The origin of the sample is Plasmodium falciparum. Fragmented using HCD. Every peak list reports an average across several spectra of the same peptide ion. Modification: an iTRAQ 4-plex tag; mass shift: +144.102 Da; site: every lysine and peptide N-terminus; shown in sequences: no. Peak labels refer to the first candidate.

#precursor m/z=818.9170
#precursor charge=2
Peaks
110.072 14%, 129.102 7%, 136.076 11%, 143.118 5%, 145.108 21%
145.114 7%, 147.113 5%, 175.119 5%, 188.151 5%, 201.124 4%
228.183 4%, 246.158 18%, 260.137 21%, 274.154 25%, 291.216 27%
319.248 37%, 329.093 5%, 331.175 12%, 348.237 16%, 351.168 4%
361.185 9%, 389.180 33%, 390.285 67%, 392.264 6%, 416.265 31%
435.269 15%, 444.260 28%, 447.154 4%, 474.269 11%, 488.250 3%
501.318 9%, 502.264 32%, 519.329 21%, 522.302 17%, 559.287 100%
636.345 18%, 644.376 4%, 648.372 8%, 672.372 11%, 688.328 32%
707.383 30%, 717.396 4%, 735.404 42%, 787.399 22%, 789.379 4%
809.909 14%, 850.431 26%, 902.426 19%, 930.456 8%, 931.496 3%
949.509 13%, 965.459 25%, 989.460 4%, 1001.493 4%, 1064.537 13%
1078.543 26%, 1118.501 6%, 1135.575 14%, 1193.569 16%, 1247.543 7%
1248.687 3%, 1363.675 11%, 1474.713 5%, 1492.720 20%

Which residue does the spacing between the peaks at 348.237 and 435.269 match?
The residue matching the gap of 87.032 is serine (S), residue mass 87.032.

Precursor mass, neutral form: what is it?
Mass (neutral) 1635.819 Da, computed as (m/z − 1.00728) × 2.

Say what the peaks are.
[(559.287, "y10-H2O(2+)"), (389.180, "b2"), (688.328, "b5"), (502.264, "b3"), (707.383, "y6"), (291.216, "y1"), (145.108, "cleaved tag"), (260.137, "b1"), (636.345, "y5"), (522.302, "y4"), (348.237, "y2"), (435.269, "y3"), (809.909, "precursor-H2O(2+)"), (1135.575, "y10"), (1064.537, "y9"), (949.509, "y8"), (474.269, "a3"), (361.185, "a2"), (930.456, "b7"), (1001.493, "b8"), (931.496, "y8-H2O")]

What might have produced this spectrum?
{"DELADEIANSSGK": "high"}

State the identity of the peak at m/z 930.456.
Peak m/z 930.456 -> b7: the first 7 residues (DELADEI), charge 1+.